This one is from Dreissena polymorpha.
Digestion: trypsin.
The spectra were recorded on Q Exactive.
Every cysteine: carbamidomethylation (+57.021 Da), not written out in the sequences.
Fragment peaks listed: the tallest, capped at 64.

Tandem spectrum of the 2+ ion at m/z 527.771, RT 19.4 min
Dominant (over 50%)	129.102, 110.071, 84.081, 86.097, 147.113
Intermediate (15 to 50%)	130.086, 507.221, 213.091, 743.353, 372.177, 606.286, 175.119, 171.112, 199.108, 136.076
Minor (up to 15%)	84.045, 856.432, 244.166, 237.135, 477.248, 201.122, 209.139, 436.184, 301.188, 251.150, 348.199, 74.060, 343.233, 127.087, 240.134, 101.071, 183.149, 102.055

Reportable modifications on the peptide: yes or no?
No, there is none to report.

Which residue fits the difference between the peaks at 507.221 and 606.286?
The match is valine (V): gap 99.065, residue mass 99.068.

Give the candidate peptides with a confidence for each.
TPLHVACEK
P(correct): 99%

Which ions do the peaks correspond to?
- 74.06: a1+
- 84.05: immonium E-H2O
- 84.08: immonium K-NH3
- 86.10: immonium L/I
- 102.06: immonium E
- 110.07: immonium H
- 129.10: y1-H2O+
- 130.09: y1-NH3+
- 147.11: y1+
- 171.11: a2+
- 199.11: b2+
- 209.14: int(HV-CO)
- 237.14: int(HV)
- 251.15: int(LH)
- 372.18: y6++
- 436.18: y3+
- 477.25: y8++
- 507.22: y4+
- 606.29: y5+
- 743.35: y6+
- 856.43: y7+

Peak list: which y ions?
y1, y3, y4, y5, y6, y7 and y8.

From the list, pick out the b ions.
b2.

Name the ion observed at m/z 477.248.
It is y8++ at m/z 477.248: the last 8 residues (PLHVACEK), charge 2+.